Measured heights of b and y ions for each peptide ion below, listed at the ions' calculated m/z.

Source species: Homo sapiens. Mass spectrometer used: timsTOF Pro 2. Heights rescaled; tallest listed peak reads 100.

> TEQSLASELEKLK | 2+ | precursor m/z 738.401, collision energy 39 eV
231.098;16 b2
260.197;92 y2
359.156;85 b3
388.292;45 y3
446.188;100 b4
517.334;88 y4
559.272;51 b5
630.309;55 b6
630.419;42 y5
717.341;36 b7
759.461;53 y6
846.384;28 b8
846.493;79 y7
917.530;83 y8
1030.614;40 y9
1088.511;45 b10
1117.646;49 y10
1245.705;28 y11
1329.690;31 b12

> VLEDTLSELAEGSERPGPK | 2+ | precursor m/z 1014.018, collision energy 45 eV
671.361;100 b6
827.437;44 y8
887.436;47 b8
956.480;82 y9
1000.520;50 b9
1027.517;46 y10
1269.643;27 y12

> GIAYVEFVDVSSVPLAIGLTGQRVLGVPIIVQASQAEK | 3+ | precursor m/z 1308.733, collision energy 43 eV
504.282;47 b5
592.338;24 y11++
879.461;63 b8
994.488;64 b9
997.573;48 y19++
1086.615;30 y10
1093.556;54 b10
1180.589;47 b11
1183.668;44 y11
1267.620;55 b12
1279.755;89 y25++
1321.731;9 b26++
1339.758;39 y13
1372.805;70 y27++
1416.321;100 y28++

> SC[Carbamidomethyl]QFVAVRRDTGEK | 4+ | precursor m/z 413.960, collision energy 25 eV
333.177;21 y3
434.225;17 y4
480.765;27 y8++
516.283;100 y9++
565.817;37 y10++
639.352;30 y11++
693.302;14 b6
703.381;43 y12++
1031.559;10 y9

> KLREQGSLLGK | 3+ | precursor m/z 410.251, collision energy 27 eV
204.134;49 y2
317.218;35 y3
356.709;65 b6++
398.287;39 b3
400.225;11 b7++
430.302;57 y4
456.767;58 b8++
494.283;39 y9++
513.309;68 b9++
517.334;77 y5
527.330;58 b4
541.819;100 b10++
550.825;95 y10++
574.356;53 y6
712.410;34 b6
799.442;92 b7
831.457;30 y8
912.526;17 b8

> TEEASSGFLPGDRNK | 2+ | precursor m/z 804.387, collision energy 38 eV
417.257;49 y3
605.241;65 b6
686.358;58 y6
799.442;19 y7
809.331;20 b8
922.415;33 b9
946.510;100 y8
1003.532;27 y9
1248.633;43 y12
1377.676;8 y13

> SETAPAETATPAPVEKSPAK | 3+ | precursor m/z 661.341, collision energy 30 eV
217.082;43 b2
315.203;47 y3
318.130;82 b3
389.167;60 b4
402.235;50 y4
428.250;86 y8++
512.295;52 y10++
530.330;29 y5
557.257;37 b6
562.819;76 y11++
598.338;39 y12++
648.862;62 y13++
686.299;64 b7
713.383;70 y14++
748.901;53 y15++
787.347;48 b8
797.428;90 y16++
832.946;76 y17++
855.493;59 y8
883.470;100 y18++
1023.583;57 y10
1124.631;45 y11
1296.716;27 y13

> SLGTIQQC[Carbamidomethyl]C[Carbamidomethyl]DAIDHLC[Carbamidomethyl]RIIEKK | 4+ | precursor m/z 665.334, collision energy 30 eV
258.145;54 b3
275.208;82 y2
359.193;59 b4
472.277;40 b5
473.779;70 y7++
517.334;42 y4
530.321;72 y8++
598.850;60 y9++
600.335;50 b6
656.364;100 y10++
712.906;31 y11++
728.394;46 b7
748.424;48 y12++
805.938;74 y13++
885.953;90 y14++
946.550;48 y7
965.968;36 y15++
1029.998;65 y16++
1094.027;59 y17++
1128.040;50 b19++
1163.482;21 b10
1196.693;41 y9
1234.519;56 b11
1311.720;30 y10
1495.841;37 y12

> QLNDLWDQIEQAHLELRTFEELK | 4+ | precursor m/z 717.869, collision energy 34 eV
260.197;78 y2
389.239;52 y3
471.220;23 b4
582.817;50 y9++
584.304;41 b5
707.888;45 y11++
743.407;45 y12++
766.398;62 y6
770.383;25 b6
807.436;51 y13++
852.921;61 b14++
871.957;84 y14++
885.410;38 b7
928.499;100 y15++
992.529;74 y16++
1050.042;35 y17++
1126.553;46 b9
1143.082;56 y18++
1164.626;44 y9
1240.614;11 b20++
1257.137;52 y20++
1277.710;29 y10
1414.769;14 y11

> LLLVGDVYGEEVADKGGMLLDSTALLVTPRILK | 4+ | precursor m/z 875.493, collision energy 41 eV
227.175;100 b2
340.259;42 b3
373.281;63 y3
496.349;33 b5
612.906;91 y11++
626.435;25 y5
710.445;40 b7
713.935;60 y13++
727.482;36 y6
826.551;56 y7
921.050;6 y17++
930.529;78 b9
939.635;24 y8
1052.719;31 y9
1071.122;64 y20++
1106.640;74 y21++
1123.756;13 y10
1220.696;71 y23++
1224.804;70 y11
1285.217;46 y24++
1287.683;24 b12
1311.836;6 y12
1313.728;27 y25++
1426.863;29 y13

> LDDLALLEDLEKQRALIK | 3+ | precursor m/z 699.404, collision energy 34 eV
229.118;32 b2
344.145;20 b3
428.790;19 y7++
457.229;20 b4
528.266;33 b5
549.853;22 y9++
600.419;20 y5
607.367;18 y10++
641.350;18 b6
671.888;11 y11++
728.430;75 y12++
728.478;18 y6
748.896;9 b13++
754.435;14 b7
784.972;69 y13++
820.491;100 y14++
856.573;8 y7
862.465;8 b15++
877.033;17 y15++
883.477;12 b8
919.007;17 b16++
934.546;50 y16++
975.549;17 b17++
985.615;11 y8
992.060;22 y17++
1098.699;14 y9
1111.588;12 b10
1213.726;3 y10
1342.769;11 y11
1455.853;15 y12
1568.937;11 y13

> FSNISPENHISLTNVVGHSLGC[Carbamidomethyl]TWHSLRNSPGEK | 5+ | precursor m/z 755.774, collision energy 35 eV
235.108;73 b2
349.151;54 b3
430.230;63 y4
462.235;82 b4
549.267;54 b5
562.794;79 y10++
631.305;71 y6
655.834;100 y11++
787.406;99 y7
905.460;41 b17++
914.942;68 y16++
987.522;74 y9
1011.982;40 y18++
1017.506;42 b19++
1026.464;38 b9
1111.050;47 y20++
1124.581;83 y10
1168.072;37 y21++
1318.654;68 y24++
1554.755;58 b14